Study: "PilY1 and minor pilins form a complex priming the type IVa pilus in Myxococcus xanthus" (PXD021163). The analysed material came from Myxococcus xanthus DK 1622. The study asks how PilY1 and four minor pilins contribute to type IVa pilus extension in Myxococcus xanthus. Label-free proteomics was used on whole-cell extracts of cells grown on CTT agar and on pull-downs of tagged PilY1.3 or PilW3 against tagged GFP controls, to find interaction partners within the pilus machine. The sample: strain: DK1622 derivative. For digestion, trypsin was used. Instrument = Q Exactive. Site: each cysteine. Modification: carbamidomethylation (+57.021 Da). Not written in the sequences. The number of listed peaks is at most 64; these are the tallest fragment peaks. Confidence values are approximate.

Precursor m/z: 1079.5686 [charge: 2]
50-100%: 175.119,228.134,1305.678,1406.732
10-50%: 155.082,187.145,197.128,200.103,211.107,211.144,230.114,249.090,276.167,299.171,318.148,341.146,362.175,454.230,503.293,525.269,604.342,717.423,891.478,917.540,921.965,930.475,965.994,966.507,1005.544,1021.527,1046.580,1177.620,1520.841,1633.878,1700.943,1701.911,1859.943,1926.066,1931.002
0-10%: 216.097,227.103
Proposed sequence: VQAPENLTQMESLLTNLTR
Probability: 90%
PTMs: none; Elemental formula: C91H156N26O32S; Mass error: +5.9 ppm; Matched intensity: 76%; Bond coverage: 13 of 18; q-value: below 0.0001; Source protein: Type VI secretion protein IcmF (MXAN_4804, Q1D308); Protein's organism: Myxococcus xanthus; Precursor neutral mass: 2157.123 Da
Peak identities: y_1 175.119 | QA internal 200.103 | b_2-NH3 211.107 | TN internal 216.097 | PE internal 227.103 | b_2 228.134 | TQ internal 230.114 | y_2 276.167 | b_3 299.171 | PEN internal 341.146 | PENL internal 454.230 | y_4 503.293 | b_5 525.269 | y_5 604.342 | y_6 717.423 | y_8 917.540 | y_16-NH3(2+) 921.965 | y_16(2+) 930.475 | y_17(2+) 965.994 | y_18-NH3(2+) 1021.527 | y_9 1046.580 | y_10 1177.620 | y_11 1305.678 | y_12 1406.732 | y_14 1633.878 | y_16 1859.943 | y_17 1931.002